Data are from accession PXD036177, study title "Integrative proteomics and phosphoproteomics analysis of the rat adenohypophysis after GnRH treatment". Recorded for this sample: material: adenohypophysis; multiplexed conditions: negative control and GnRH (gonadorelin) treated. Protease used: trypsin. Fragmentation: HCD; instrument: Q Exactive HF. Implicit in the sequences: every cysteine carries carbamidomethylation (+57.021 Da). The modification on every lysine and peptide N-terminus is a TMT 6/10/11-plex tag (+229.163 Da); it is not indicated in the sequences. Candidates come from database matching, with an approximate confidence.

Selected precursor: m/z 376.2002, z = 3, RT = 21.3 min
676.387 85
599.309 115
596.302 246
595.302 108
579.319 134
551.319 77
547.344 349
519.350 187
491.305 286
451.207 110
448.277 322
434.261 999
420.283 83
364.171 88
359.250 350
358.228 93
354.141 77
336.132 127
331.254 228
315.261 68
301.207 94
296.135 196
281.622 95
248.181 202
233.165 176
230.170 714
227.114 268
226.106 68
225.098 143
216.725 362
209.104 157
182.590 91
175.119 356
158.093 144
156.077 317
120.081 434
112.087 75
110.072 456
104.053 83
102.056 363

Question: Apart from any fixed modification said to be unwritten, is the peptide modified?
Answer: The answer is no.

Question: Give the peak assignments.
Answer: 156.077 y1 +H; 227.114 y2 +A; 364.171 y3 +H; 182.590 y3++; 451.207 y4 +S; 226.106 y4++; 434.261 b2 +FG; 547.344 b3 +L; 676.387 b4 +E; 209.104 y2-H2O; 281.622 y5-H2O++; 519.350 a3; 296.135 internal SHA; 336.132 internal ESH-H2O; 354.141 internal ESH; 102.056 imm(E); 110.072 imm(H); 120.081 imm(F); 230.170 cleaved tag

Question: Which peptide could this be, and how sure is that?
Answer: FGLESHAH 0.99

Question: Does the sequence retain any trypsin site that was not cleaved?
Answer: No, none.

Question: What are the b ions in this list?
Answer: b2, b3 and b4.